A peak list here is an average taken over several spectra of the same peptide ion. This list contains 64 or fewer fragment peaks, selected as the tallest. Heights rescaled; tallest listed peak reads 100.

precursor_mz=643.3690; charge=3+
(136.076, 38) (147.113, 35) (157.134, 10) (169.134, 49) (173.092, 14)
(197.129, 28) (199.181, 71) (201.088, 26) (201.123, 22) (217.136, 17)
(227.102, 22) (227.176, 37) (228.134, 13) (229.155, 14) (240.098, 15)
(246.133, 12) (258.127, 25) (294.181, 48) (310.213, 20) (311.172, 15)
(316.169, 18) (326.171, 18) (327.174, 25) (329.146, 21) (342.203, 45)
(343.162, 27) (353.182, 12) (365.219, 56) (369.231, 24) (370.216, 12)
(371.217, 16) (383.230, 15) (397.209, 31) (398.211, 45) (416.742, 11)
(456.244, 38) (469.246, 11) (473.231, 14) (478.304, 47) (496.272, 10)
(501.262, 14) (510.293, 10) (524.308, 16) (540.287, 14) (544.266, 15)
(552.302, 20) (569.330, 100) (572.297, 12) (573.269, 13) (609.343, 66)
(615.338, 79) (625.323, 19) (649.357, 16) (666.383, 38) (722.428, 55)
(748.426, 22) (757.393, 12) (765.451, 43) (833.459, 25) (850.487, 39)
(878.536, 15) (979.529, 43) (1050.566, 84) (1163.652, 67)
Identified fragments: 147.113 -> y1+ +K, 294.181 -> y2+ +F, 365.219 -> y3+ +A, 478.304 -> y4+ +L, 609.343 -> y5+ +M, 722.428 -> y6+ +L, 850.487 -> y7+ +Q, 979.529 -> y8+ +E, 1050.566 -> y9+ +A, 1163.652 -> y10+ +I, 227.176 -> b2+ +LL, 342.203 -> b3+ +D, 569.330 -> b5+ +LN, 666.383 -> b6+ +P, 765.451 -> b7+ +V, 878.536 -> b8+ +I, 833.459 -> y7-NH3+, 552.302 -> b5-NH3+, 649.357 -> b6-NH3+, 748.426 -> b7-NH3+, 199.181 -> a2+, 169.134 -> PV-CO internal, 173.092 -> AE-CO internal, 197.129 -> PV internal, 201.088 -> AE internal, 228.134 -> LN internal, 310.213 -> PVI internal, 311.172 -> NPV internal, 316.169 -> MLA internal, 329.146 -> AEQ internal, 343.162 -> DLN internal, 456.244 -> LDLN internal, 510.293 -> PVIAE internal
Candidates:
1. LLDLNPVIAEQLMLAFK 0.99
Mods: none
Calculated monoisotopic mass: 1927.0853 Da
Residues whose order the peaks leave open: L4-N5

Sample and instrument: The specimen is from Escherichia coli. The peptide ions were fragmented by HCD.